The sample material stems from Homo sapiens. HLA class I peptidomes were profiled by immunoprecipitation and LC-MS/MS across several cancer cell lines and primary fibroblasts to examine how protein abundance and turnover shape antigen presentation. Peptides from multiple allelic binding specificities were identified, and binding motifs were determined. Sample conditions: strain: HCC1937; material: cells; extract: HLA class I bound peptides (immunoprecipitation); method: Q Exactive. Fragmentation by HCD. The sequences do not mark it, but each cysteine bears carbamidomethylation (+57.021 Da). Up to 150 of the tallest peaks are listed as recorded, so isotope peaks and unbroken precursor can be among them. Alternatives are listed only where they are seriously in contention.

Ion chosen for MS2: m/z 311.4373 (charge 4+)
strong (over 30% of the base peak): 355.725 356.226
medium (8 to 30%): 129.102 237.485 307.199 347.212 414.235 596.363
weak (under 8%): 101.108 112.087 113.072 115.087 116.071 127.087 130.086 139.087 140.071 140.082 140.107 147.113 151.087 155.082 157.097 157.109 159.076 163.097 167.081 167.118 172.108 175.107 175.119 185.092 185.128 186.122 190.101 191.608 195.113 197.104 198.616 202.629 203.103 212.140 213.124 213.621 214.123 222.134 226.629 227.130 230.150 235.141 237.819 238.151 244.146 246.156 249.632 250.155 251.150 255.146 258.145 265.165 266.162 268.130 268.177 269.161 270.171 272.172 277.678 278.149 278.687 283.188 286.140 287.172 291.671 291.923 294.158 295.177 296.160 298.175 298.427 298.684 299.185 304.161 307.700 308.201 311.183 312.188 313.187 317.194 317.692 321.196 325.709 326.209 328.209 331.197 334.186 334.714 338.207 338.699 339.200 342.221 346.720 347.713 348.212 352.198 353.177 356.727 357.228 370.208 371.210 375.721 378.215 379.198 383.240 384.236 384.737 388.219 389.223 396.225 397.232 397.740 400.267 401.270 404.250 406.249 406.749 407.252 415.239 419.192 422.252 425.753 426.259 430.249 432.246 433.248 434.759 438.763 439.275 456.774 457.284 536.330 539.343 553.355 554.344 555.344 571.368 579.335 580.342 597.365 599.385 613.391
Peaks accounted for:
y1 +R: 175.12
y2 +P: 272.17
y3 +K: 400.27
y4 2+ +R: 278.69
y5 +G: 613.39
y5 2+: 307.20
y6 2+ +P: 355.73
y6 3+: 237.49
y7 2+ +T: 406.25
y8 2+ +T: 456.77
b2 +KT: 230.15
b3 +T: 331.20
b4 +T: 432.25
y1-H2O: 157.11
y2-NH3: 255.15
y3-NH3: 383.24
y4-NH3: 539.34
y4-NH3 2+: 270.17
y5-NH3: 596.36
y5-NH3 2+: 298.68
y6-NH3 2+: 347.21
b2-H2O: 212.14
b2-NH3: 213.12
b3-H2O: 313.19
b3-H2O 2+: 157.10
b4-H2O: 414.24
b5-H2O 2+: 258.15
a1: 101.11
a4: 404.25
int. PG-CO: 127.09
int. PG: 155.08
int. TT-CO: 175.11
int. TT-H2O: 185.09
int. TT: 203.10
int. PGR: 311.18
int. PGRK: 439.28
int. PGRKP: 536.33
imm. R-NH3: 112.09
y6 3+ M+1: 237.82
y6 3+ M+2: 238.15
y5-NH3 2+ M+1: 299.19
y5 2+ M+1: 307.70
y5 2+ M+2: 308.20
int. PGR M+1: 312.19
y6-NH3 2+ M+1: 347.71
y6-NH3 2+ M+2: 348.21
y6 2+ M+1: 356.23
y6 2+ M+2: 356.73
y6 2+ M+3: 357.23
y3 M+1: 401.27
y7 2+ M+1: 406.75
y7 2+ M+2: 407.25
b4-H2O M+1: 415.24
b4 M+1: 433.25
y5-NH3 M+1: 597.37
Best candidate: KTTTTPGRKPR (high)
PTMs: none
Formula: C52H95N19O16
Monoisotopic mass: 1241.7204 Da
Error: -0.3 ppm
Cleavages seen: 9 of 10
From protein: High mobility group protein HMG-I/HMG-Y (HMGA1, P17096)
Residues: 74-84
Organism: Homo sapiens
Order not fixed by the main ion series: K1-T2